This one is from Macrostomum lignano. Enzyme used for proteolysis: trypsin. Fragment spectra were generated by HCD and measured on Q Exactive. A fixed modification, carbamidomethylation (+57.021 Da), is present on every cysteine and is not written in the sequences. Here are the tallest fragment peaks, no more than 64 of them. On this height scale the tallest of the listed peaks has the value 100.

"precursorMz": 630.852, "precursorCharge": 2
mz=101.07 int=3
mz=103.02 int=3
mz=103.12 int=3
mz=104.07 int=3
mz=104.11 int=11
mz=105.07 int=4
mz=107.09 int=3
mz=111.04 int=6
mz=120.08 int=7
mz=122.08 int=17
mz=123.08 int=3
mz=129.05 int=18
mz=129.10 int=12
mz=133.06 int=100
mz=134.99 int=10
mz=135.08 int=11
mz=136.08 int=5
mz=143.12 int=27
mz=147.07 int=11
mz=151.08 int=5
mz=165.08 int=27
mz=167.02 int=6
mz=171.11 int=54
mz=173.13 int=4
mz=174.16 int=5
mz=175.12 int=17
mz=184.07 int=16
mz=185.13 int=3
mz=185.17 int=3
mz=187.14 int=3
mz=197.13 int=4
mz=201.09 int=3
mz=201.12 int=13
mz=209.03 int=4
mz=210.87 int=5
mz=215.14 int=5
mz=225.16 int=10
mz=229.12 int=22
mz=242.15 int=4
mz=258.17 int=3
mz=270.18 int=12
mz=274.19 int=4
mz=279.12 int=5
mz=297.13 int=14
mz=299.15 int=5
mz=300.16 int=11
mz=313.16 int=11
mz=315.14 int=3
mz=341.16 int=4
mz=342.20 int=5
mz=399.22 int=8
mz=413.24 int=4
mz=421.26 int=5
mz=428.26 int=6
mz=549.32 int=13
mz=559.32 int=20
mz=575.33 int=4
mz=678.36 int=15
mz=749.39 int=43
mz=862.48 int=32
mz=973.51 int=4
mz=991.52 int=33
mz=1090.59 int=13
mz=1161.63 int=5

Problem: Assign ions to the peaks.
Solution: 101.07 -> imm Q, 120.08 -> imm F, 143.12 -> a2, 171.11 -> b2, 175.12 -> y1, 270.18 -> b3, 274.19 -> y2, 300.16 -> int. AVE, 342.20 -> int. VEI, 399.22 -> b4, 413.24 -> int. AVEI, 421.26 -> y3, 549.32 -> y4, 678.36 -> y5, 749.39 -> y6, 862.48 -> y7, 973.51 -> y8-H2O, 991.52 -> y8, 1090.59 -> y9, 1161.63 -> y10

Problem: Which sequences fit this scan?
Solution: VAVEIAEQFVR
Chance of being right: 0.99
Also possible: none found

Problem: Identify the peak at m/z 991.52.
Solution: You are looking at y8 at m/z 991.52, which corresponds to the last 8 residues (EIAEQFVR), charge 1+.

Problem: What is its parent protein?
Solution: D-3-phosphoglycerate dehydrogenase (A0A1I8IMH5), residues 876 to 886; the same sequence is also encoded elsewhere (other genes: 3).